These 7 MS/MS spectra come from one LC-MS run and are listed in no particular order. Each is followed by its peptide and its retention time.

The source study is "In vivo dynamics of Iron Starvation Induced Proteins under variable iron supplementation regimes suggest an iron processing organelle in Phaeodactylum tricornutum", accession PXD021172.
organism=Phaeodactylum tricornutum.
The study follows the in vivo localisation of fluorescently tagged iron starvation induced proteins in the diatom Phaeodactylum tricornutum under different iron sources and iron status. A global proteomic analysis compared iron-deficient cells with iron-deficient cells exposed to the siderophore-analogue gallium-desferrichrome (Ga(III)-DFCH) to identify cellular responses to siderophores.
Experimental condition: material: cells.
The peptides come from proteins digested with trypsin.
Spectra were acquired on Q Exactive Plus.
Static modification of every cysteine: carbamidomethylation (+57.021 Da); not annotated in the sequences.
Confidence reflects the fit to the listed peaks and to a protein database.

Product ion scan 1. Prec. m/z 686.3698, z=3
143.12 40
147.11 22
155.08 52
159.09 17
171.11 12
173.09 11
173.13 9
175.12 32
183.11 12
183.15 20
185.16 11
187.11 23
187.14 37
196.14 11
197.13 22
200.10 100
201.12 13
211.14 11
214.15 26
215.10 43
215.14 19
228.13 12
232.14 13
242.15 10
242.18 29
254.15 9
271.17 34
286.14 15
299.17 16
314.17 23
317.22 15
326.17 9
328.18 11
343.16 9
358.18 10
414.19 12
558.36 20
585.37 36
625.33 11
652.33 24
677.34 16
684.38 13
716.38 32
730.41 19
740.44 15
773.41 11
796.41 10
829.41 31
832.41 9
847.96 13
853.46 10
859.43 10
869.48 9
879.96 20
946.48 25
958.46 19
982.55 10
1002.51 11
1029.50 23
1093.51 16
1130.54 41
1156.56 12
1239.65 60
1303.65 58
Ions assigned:
147.11	y1 +K
317.22	y3 +GL
558.36	y5 +LQ
730.41	y7 +GD
946.48	y9 +SE
1093.51	y10 +M(ox)
1303.65	y12 +PI
652.33	y12(2+)
716.38	y13(2+) +K
879.96	y16(2+) +DVI
200.10	b3 +AGA
299.17	b4 +V
414.19	b5 +D
242.18	y2-18
1239.65	y12-64
684.38	y13-64(2+)
847.96	y16-64(2+)
271.17	a4
228.13	internal GAV
286.14	internal AVD
314.17	internal VDV
328.18	internal DVI
343.16	internal GAVD
358.18	internal PIM(ox)
Putative peptide: AGAVDVIKPIM(ox)SEGDLQGLK
ID confidence: confident
Competing matches: none
Recorded at 49.1 min

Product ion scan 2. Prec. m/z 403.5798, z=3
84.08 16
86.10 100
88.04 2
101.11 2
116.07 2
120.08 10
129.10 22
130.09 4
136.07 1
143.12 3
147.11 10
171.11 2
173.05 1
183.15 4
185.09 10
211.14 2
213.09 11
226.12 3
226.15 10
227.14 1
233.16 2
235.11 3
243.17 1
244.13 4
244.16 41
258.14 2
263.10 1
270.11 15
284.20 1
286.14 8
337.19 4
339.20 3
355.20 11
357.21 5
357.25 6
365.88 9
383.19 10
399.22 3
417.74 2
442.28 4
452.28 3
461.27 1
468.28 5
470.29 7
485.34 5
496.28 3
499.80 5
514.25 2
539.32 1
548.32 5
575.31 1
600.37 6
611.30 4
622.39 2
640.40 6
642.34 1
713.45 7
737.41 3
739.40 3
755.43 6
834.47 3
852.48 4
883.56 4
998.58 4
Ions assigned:
147.11	y1 +K
244.16	y2 +P
357.25	y3 +L
485.34	y4 +K
243.17	y4(2+)
600.37	y5 +D
713.45	y6 +L
883.56	y8 +GL
442.28	y8(2+)
998.58	y9 +D
499.80	y9(2+)
548.32	y10(2+) +P
365.88	y10(3+)
211.14	b2 +LP
383.19	b4 +DG
496.28	b5 +L
852.48	b8 +LDK
129.10	y1-18
130.09	y1-17
226.15	y2-18
227.14	y2-17
539.32	y10-18(2+)
834.47	b8-18
417.74	b8-18(2+)
183.15	a2
355.20	a4
468.28	a5
143.12	internal GL-28
171.11	internal GL
173.05	internal DG
185.09	internal PD-28
213.09	internal PD
244.13	internal DK
270.11	internal PDG
284.20	internal GLL
286.14	internal DGL
357.21	internal LDK
399.22	internal DGLL
470.29	internal LLDK
611.30	internal PDGLLD
84.08	imm(K-17)
86.10	imm(L/I)
88.04	imm(D)
101.11	imm(K)
Putative peptide: LPDGLLDKLPK
ID confidence: confident
Competing matches: none
Recorded at 48.2 min

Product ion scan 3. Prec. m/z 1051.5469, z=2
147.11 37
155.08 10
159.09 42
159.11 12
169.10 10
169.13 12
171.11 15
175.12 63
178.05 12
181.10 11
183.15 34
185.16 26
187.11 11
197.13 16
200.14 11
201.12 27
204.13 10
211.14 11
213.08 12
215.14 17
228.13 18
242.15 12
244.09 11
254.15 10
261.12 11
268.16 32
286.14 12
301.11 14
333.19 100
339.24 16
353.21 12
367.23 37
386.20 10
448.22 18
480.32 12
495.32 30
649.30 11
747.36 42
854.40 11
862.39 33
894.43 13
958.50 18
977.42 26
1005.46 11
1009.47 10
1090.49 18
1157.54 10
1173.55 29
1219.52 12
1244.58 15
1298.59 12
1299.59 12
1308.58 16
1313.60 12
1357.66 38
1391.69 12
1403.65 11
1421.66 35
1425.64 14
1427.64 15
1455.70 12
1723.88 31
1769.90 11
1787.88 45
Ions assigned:
147.11	y1 +K
333.19	y2 +W
448.22	y3 +D
747.36	y6 +GEL
862.39	y7 +D
977.42	y8 +D
1090.49	y9 +I
1308.58	y11 +AM(ox)
1421.66	y12 +L
1787.88	y16
958.50	y17(2+) +K
187.11	b2 +SV
1769.90	b17
1219.52	y10-18
1244.58	y11-64
1357.66	y12-64
1403.65	y12-18
1723.88	y16-64
169.10	b2-18
159.11	a2
268.16	internal PLG
339.24	internal KPL
367.23	internal PLGV
480.32	internal PLGVL
159.09	imm(W)
Putative peptide: SVKPLGVLAM(ox)IDDGELDWK
ID confidence: confident
Competing matches: none
Recorded at 66.0 min

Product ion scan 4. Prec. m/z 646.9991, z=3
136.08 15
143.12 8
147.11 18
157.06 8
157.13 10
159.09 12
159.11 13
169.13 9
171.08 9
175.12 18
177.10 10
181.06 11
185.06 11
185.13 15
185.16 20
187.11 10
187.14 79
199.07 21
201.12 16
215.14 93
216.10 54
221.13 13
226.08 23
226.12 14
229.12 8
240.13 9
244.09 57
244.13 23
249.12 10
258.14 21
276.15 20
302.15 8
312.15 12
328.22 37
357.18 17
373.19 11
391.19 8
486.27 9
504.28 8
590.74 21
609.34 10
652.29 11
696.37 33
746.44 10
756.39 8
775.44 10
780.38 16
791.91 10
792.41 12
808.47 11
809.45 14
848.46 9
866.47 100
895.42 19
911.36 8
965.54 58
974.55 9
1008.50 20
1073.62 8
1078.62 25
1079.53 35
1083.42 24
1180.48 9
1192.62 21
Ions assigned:
147.11	y1 +K
276.15	y2 +E
652.29	y5 +NFD
780.38	y6 +K
895.42	y7 +D
1008.50	y8 +L
1079.53	y9 +A
1192.62	y10 +L
756.39	y13(2+) +ATF
791.91	y14(2+) +A
848.46	y15(2+) +I
244.09	b2 +NE
357.18	b3 +I
258.14	y2-18
226.08	b2-18
216.10	a2
226.12	internal AAT-18
244.13	internal AAT
792.41	y14(2+) iso1
Putative peptide: NEIAATFLALDKNFDEK
ID confidence: confident
Competing matches: none
Apparently also in the isolation window: TLLVGLSSTVFR, 2+, precursor 646.88. Ions: y1 175.12, b2 215.14, b3 328.22, y5 609.34, y6 696.37, y7 809.45, y8 866.47, y9 965.54, y10 1078.62
Recorded at 64.1 min

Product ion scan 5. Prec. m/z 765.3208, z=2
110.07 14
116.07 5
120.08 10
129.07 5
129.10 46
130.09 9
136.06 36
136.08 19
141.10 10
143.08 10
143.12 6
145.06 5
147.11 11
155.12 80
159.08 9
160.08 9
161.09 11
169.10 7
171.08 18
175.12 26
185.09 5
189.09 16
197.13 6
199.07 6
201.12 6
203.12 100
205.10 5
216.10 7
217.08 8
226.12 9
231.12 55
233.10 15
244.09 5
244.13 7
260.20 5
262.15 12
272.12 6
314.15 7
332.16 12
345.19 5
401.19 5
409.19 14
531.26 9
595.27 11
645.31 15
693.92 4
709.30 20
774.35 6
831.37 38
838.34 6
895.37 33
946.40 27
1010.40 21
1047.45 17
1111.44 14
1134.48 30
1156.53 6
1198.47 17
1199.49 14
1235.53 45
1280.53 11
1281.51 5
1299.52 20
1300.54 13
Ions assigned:
175.12	y1 +R
262.15	y2 +S
409.19	y3 +M(ox)
595.27	y4 +W
709.30	y5 +N
838.34	y6 +E
895.37	y7 +G
1010.40	y8 +D
1111.44	y9 +T
1198.47	y10 +S
1299.52	y11 +T
231.12	b2 +VM
332.16	b3 +T
345.19	y3-64
531.26	y4-64
645.31	y5-64
831.37	y7-64
946.40	y8-64
1047.45	y9-64
1134.48	y10-64
1235.53	y11-64
1281.51	y11-18
314.15	b3-18
401.19	b4-18
203.12	a2
Putative peptide: VMTSTDGENWM(ox)SR
ID confidence: confident
Competing matches: none
Recorded at 28.8 min

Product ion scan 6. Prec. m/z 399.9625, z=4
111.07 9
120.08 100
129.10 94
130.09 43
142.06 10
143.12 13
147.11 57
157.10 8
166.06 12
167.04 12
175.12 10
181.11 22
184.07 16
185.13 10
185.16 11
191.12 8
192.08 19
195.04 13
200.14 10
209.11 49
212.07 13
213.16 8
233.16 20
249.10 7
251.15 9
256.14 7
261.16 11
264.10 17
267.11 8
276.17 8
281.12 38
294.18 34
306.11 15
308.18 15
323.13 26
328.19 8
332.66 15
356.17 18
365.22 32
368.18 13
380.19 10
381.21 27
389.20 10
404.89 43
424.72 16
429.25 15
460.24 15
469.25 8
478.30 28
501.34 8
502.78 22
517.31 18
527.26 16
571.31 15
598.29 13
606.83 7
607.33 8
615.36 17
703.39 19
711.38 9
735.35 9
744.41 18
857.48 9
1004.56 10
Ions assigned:
147.11	y1 +K
294.18	y2 +F
365.22	y3 +A
478.30	y4 +L
615.36	y5 +H
308.18	y5(2+)
744.41	y6 +E
857.48	y7 +L
429.25	y7(2+)
1004.56	y8 +F
502.78	y8(2+)
571.31	y9(2+) +H
381.21	y9(3+)
606.83	y10(2+) +A
404.89	y10(3+)
129.10	y1-18
130.09	y1-17
276.17	y2-18
212.07	b2-17
157.10	internal GV
181.11	internal AH-28
185.13	internal LA
209.11	internal AH
233.16	internal FL-28
249.10	internal EH-18
251.15	internal HL
261.16	internal FL
267.11	internal EH
356.17	internal AHF
380.19	internal LEH
469.25	internal AHFL
527.26	internal HFLE
120.08	imm(F)
607.33	y10(2+) iso1
Putative peptide: NNGVAHFLEHLAFK
ID confidence: confident
Competing matches: none
Recorded at 51.7 min

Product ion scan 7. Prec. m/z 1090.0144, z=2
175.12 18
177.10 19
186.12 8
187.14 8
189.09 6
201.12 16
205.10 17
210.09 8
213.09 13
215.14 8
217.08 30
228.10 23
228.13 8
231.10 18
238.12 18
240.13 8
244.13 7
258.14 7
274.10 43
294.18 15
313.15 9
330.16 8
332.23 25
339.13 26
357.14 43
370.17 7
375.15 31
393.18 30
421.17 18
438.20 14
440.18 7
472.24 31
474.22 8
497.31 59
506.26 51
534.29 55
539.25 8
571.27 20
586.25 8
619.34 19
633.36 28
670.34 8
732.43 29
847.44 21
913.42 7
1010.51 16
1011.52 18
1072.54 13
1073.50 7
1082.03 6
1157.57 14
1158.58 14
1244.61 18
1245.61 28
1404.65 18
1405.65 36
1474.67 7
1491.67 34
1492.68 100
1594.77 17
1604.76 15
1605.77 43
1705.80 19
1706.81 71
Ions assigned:
332.23	y3 +GKK
534.29	y5 +SD
633.36	y6 +V
732.43	y7 +V
847.44	y8 +D
1010.51	y9 +Y
1157.57	y10 +F
1244.61	y11 +S
1404.65	y12 +C
1491.67	y13 +S
1604.76	y14 +L
1705.80	y15 +T
375.15	b4
474.22	b5 +V
1474.67	y13-17
228.10	b3-18
357.14	b4-18
670.34	b7-18
330.16	internal TEV
1011.52	y9 iso1
1158.58	y10 iso1
Putative peptide: GSTEVTLSCSFYDVVSDGKK
ID confidence: confident
Competing matches: none
Recorded at 52.8 min